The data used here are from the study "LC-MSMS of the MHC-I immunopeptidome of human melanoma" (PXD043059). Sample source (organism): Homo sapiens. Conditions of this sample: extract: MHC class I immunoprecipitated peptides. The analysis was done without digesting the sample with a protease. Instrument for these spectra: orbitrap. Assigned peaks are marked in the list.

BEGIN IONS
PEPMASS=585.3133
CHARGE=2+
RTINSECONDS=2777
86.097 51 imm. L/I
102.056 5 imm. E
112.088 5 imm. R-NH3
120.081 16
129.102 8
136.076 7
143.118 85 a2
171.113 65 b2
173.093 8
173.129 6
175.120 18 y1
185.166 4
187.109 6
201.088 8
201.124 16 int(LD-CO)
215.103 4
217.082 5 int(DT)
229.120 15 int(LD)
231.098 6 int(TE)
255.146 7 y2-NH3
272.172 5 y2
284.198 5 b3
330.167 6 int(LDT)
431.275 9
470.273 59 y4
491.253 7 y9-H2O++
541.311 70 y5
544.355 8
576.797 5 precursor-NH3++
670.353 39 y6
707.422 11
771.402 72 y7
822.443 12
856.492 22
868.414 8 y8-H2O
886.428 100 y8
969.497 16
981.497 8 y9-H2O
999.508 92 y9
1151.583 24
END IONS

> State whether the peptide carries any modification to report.
No, none to report.

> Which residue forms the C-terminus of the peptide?
Arginine [R].

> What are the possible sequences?
  AVLDTEAPTPR - near certain, 99%
Looks chimeric with: EAFDYIKQR (2+), giving b2 201.088 | y3 431.275 | y4 544.355 | y5 707.422 | y6 822.443